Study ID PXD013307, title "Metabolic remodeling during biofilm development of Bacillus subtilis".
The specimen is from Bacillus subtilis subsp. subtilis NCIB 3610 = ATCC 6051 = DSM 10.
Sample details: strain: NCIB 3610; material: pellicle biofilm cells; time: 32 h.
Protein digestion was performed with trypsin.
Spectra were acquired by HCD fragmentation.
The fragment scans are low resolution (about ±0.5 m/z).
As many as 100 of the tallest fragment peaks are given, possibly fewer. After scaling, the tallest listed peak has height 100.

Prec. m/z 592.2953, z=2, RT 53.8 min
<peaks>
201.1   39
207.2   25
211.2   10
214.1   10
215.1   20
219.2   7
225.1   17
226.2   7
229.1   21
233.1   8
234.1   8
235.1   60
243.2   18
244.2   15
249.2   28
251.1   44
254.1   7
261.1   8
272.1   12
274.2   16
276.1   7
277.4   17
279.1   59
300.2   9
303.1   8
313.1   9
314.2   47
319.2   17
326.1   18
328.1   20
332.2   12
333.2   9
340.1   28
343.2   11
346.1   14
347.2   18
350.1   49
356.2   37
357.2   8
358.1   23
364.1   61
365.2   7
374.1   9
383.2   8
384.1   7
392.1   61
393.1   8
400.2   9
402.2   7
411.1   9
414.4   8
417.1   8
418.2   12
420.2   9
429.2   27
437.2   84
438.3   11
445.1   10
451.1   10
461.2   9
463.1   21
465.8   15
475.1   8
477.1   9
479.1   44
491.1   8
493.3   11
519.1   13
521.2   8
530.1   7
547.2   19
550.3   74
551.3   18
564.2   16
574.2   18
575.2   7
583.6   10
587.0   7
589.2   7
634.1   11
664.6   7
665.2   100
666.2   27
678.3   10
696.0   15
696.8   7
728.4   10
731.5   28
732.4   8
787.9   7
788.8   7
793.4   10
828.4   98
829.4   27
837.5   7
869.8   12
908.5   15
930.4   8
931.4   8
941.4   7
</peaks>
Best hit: [Gln->pyro-Glu]-QMIYDIYVR (prob. 99%)
Chemical formula: C55H82N12O15S
Matched intensity: 31%
Bond coverage: 5 of 8
Protein: HTH-type transcriptional regulator PchR (pchR, P40762)
Residues: 7-15
Observed mass: 1182.576 Da
Residues whose order the peaks leave open: Q1-I3, V8-R9
Explained peaks: 665.2 y5+ | 828.4 y6+ | 437.2 y3+ | 550.3 y4+ | 356.2 b3+ | 666.2 y5+ iso1 | 829.4 y6+ iso1 | 328.1 a3+ | 215.1 a2+ | 551.3 y4+ iso1 | 225.1 b2-H2O+ | 274.2 y2+ | 519.1 b4+ | 438.3 y3+ iso1 | 634.1 b5+ | 420.2 y3-NH3+ | 357.2 b3+ iso1